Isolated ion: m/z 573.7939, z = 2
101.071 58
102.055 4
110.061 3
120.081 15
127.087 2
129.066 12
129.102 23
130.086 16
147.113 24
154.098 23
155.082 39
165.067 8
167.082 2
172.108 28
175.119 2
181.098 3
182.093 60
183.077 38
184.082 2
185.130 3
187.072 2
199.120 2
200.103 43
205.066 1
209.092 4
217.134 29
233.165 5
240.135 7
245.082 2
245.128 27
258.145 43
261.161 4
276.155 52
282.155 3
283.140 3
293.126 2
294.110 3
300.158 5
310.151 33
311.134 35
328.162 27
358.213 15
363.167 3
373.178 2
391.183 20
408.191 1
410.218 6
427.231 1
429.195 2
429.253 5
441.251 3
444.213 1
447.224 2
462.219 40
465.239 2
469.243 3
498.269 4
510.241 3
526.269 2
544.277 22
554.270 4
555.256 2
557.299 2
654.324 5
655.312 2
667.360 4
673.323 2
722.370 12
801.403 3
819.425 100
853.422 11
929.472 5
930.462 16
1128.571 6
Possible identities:
- QAQPFLADEK | 99%
Modifications: none; Theoretical neutral mass: 1145.5717 Da; Precursor error: +1.4 ppm; Bond coverage: 7 of 9; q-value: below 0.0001; Protein match: Bifunctional protein GlmU (glmU, P14192); Residues: 85-94; Measured neutral mass: 1145.573 Da; Order taken from the database: Q1-A2, F5-L6
Annotation: y1 = 147.11, y2 = 276.16, y3 = 391.18, y4 = 462.22, y6 = 722.37, y7 = 819.43, y7²⁺ = 410.22, b2 = 200.10, b3 = 328.16, y1-H2O = 129.10, y1-NH3 = 130.09, y2-H2O = 258.15, y4-H2O = 444.21, y8-H2O = 929.47, y8-NH3 = 930.46, y8-H2O²⁺ = 465.24, b2-H2O = 182.09, b2-NH3 = 183.08, b3-H2O = 310.15, b3-NH3 = 311.13, b4-NH3 = 408.19, b5-H2O = 554.27, b5-NH3 = 555.26, b6-H2O = 667.36, b8-H2O = 853.42, a1 = 101.07, a2 = 172.11, internal-LA = 185.13, internal-AD = 187.07, internal-PF-CO = 217.13, internal-FL-CO = 233.17, internal-PF = 245.13, internal-FL = 261.16, internal-LAD = 300.16, internal-PFL = 358.21, internal-LADE = 429.20, internal-PFLA = 429.25, internal-FLAD = 447.22, internal-PFLAD = 544.28, internal-PFLADE = 673.32, E immonium = 102.06, F immonium = 120.08, b2-NH3+i = 184.08

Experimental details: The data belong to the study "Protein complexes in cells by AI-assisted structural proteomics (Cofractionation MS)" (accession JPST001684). The material is from Bacillus subtilis subsp. subtilis str. 168. Sample conditions: strain: 168. The digest was prepared with trypsin. Instrument = Q Exactive.